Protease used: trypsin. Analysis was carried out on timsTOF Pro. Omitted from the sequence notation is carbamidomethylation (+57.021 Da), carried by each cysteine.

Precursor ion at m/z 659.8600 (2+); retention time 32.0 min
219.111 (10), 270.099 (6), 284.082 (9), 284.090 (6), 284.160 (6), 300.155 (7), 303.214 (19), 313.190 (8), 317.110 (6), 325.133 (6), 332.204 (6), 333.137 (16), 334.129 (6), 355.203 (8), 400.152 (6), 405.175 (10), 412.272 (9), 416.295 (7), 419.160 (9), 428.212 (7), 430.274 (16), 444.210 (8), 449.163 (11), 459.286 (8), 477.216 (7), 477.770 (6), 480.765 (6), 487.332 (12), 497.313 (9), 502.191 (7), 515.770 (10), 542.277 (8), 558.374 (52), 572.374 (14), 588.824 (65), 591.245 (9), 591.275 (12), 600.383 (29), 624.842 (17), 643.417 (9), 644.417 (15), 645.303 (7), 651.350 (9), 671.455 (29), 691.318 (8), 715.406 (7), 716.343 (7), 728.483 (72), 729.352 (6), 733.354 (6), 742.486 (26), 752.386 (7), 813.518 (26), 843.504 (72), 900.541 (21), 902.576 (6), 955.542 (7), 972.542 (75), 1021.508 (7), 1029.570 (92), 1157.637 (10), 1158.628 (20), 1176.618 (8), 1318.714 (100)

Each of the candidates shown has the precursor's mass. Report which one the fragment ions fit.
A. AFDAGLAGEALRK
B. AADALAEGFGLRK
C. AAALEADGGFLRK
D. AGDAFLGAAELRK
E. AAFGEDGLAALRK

E fits best. The number of matched b and y ions is 5 for A, 4 for B, 4 for C, 2 for D and 12 for E.

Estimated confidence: very strong
Peak assignments: 219.111 internal-AF, 303.214 y2, 405.175 internal-AFGE, 416.295 y3, 477.770 y9-18^2, 487.332 y4, 558.374 y5, 588.824 y11^2, 591.245 b6, 651.350 prec-17^2, 671.455 y6, 728.483 y7, 843.504 y8, 972.542 y9, 1029.570 y10, 1158.628 y11-18, 1176.618 y11, 1318.714 prec
Probably mixed in: GGSDTSAVAIAAAVK (2+, m/z 659.36): 317.110 b4, 572.374 y6, 643.417 y7, 742.486 y8, 813.518 y9